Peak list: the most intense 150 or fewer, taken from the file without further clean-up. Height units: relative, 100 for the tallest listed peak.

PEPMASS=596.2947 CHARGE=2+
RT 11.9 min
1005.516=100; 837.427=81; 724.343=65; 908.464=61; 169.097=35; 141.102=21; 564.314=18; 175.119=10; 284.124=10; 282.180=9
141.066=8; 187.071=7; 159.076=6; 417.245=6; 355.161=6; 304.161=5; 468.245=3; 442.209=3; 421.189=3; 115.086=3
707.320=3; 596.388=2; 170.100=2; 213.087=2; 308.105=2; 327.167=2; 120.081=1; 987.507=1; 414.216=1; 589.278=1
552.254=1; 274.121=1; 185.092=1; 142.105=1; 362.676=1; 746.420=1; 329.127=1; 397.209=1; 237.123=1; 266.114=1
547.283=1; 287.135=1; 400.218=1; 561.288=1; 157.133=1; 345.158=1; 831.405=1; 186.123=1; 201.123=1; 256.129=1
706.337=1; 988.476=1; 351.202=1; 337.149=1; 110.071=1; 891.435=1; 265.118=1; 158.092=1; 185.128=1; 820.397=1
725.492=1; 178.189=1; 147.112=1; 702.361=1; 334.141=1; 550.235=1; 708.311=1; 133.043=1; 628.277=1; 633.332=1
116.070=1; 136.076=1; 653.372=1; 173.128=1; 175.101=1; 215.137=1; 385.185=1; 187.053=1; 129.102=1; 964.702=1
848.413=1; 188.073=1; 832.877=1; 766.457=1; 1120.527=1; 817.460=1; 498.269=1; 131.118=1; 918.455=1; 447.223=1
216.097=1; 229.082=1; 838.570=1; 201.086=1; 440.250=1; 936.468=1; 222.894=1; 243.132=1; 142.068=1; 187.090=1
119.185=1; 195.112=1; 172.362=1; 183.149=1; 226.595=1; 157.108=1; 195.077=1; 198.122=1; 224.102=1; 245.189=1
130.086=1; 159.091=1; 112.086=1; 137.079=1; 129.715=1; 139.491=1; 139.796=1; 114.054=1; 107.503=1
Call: ADPALC[+57.0215]FLER
Posterior probability: 99%
Also possible: n/a
Monoisotopic mass: 1190.5754 Da
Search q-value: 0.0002
Measured neutral mass: 1190.575 Da
Ion assignments: 1005.516 y8, 837.427 y6, 724.343 y5, 908.464 y7, 169.097 PA internal, 141.102 PA-CO internal, 564.314 y4, 175.119 y1, 284.124 b3, 282.180 PAL internal, 187.071 b2, 159.076 a2, 417.245 y3, 355.161 b4, 304.161 y2, 468.245 b5, 442.209 PALC[+57.0215] internal, 421.189 LC[+57.0215]F internal, 707.320 y5-NH3, 170.100 PA internal M+1, 213.087 DP internal, 308.105 C[+57.0215]F internal, 327.167 a4, 120.081 imm F, 987.507 y8-H2O, 589.278 PALC[+57.0215]F internal, 274.121 LC[+57.0215] internal, 185.092 DP-CO internal, 142.105 PA-CO internal M+1, 362.676 y5^2, 397.209 DPAL internal, 266.114 b3-H2O, 547.283 y4-NH3, 287.135 y2-NH3, 400.218 y3-NH3, 157.133 AL-CO internal, 345.158 ALC[+57.0215] internal, 256.129 a3, 706.337 y5-H2O, 337.149 b4-H2O, 891.435 y7-NH3, 158.092 y1-NH3, 185.128 AL internal, 820.397 y6-NH3, 702.361 PALC[+57.0215]FL internal, 550.235 C[+57.0215]FLE internal, 133.043 imm C(cam), 628.277 b6, 215.137 LE-CO internal, 188.073 b2 M+1, 440.250 a5, 243.132 LE internal, 157.108 y1-H2O, 112.086 imm R-NH3

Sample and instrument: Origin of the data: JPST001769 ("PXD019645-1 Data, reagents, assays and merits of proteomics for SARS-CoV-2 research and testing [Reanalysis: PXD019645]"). Enzyme used for proteolysis: trypsin. Run on Orbitrap Fusion Lumos.